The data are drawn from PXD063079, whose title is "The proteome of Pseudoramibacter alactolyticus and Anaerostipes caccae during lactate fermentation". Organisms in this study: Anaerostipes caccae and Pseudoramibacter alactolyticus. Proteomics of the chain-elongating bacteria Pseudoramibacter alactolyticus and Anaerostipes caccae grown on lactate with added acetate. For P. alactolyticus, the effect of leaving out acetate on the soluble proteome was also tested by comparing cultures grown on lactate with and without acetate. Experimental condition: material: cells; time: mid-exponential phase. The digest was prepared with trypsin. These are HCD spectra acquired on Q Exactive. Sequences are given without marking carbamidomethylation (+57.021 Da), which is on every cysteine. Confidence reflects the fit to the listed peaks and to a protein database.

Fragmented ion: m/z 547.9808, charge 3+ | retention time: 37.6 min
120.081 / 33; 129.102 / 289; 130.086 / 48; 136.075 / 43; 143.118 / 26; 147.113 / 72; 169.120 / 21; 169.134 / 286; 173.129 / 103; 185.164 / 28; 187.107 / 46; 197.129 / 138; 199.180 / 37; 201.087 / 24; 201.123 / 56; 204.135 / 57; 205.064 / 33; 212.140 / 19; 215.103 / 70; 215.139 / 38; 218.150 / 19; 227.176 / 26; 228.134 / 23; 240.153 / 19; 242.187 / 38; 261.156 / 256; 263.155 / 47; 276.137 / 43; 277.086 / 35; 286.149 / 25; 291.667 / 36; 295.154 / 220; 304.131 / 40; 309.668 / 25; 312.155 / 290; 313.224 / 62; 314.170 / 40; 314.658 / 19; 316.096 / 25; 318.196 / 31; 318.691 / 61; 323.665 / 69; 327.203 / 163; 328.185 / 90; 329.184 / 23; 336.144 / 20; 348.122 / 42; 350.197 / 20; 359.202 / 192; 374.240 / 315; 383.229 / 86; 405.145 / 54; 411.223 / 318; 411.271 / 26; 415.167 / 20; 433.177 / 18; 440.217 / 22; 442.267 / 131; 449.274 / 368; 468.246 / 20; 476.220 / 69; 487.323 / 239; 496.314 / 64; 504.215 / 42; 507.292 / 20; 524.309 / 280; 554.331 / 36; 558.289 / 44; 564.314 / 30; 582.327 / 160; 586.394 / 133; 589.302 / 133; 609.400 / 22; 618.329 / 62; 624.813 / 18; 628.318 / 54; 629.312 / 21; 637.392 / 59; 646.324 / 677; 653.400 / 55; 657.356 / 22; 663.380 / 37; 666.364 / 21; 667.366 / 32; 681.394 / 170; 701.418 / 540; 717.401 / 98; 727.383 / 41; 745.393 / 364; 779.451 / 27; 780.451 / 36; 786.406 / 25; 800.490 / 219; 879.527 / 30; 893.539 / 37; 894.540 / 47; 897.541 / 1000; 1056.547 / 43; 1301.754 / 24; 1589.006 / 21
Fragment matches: [(897.541, "y9"), (646.324, "b6"), (701.418, "y7"), (449.274, "y9++"), (745.393, "b7"), (411.223, "internal VPVD"), (374.240, "y4"), (312.155, "internal PVD"), (129.102, "y1-H2O"), (169.134, "internal VP-CO"), (524.309, "internal PVDVI"), (261.156, "y3"), (487.323, "y5"), (295.154, "b5++"), (800.490, "y8"), (681.394, "b7-CH4SO"), (582.327, "b6-CH4SO"), (197.129, "internal VP"), (589.302, "b5"), (586.394, "y6"), (442.267, "b4"), (717.401, "a7"), (328.185, "internal DVI"), (147.113, "y1"), (215.103, "internal VD"), (323.665, "b6++"), (313.224, "b3"), (618.329, "a6"), (637.392, "internal PVDVII"), (204.135, "y2"), (405.145, "internal AEM[Oxidation]G"), (628.318, "b6-H2O"), (130.086, "y1-NH3"), (187.107, "y2-NH3"), (1056.547, "b10"), (348.122, "internal AEM[Oxidation]"), (727.383, "b7-H2O"), (314.170, "internal LAE"), (304.131, "internal M[Oxidation]GV"), (242.187, "b2"), (199.180, "internal II-CO"), (277.086, "internal EM[Oxidation]"), (205.064, "internal M[Oxidation]G"), (879.527, "y9-H2O"), (227.176, "internal II"), (286.149, "b5-H2O++"), (201.087, "internal AE"), (228.134, "internal IGG"), (314.658, "b6-H2O++"), (433.177, "internal EM[Oxidation]GV")]
Assignment: KLAEM[Oxidation]GVPVDVIIGGK
P(correct): 99%
Modified residues: oxidation on M5
Formula: C73H128N18O22S
Theoretical neutral mass: 1640.9171 Da
Mass error: +2.1 ppm
Backbone bonds with an ion: 14 of 15
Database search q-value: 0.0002